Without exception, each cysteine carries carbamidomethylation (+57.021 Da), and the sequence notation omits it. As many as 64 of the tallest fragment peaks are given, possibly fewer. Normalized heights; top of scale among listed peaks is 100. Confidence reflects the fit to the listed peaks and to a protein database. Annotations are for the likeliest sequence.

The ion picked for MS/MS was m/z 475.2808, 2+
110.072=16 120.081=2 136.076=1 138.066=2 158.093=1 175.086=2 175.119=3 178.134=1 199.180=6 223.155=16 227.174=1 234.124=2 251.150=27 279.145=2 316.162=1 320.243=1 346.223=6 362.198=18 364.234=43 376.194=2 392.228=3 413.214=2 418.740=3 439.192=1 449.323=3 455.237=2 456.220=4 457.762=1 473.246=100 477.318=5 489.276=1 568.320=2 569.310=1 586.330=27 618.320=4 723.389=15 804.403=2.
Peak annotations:
y1 +R 175.12
y4 +GSG 376.19
y5 +P 473.25
y6 +L 586.33
y7 +H 723.39
y7^2+ 362.20
y8^2+ +L 418.74
b2 +LL 227.17
b3 +H 364.23
b4 +L 477.32
y1-NH3 158.09
y5-H2O 455.24
y5-NH3 456.22
y6-H2O 568.32
b3-H2O 346.22
a2 199.18
a4 449.32
int(LH-CO) 223.16
int(LH) 251.15
imm H 110.07
Plausible peptides: {"LLHLPGSGR": "near certain, 99%"}
Modifications: none | Calculated mass: 948.5505 Da | Precursor error: -3.6 ppm | Explained intensity: 91% | Bonds covered: 6 of 8 | Protein: Gamma-glutamylaminecyclotransferase (GGACT, Q9BVM4) | Organism: Homo sapiens | Precursor neutral mass: 948.547 Da

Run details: The biological material was derived from Homo sapiens. Precursors were fragmented using HCD.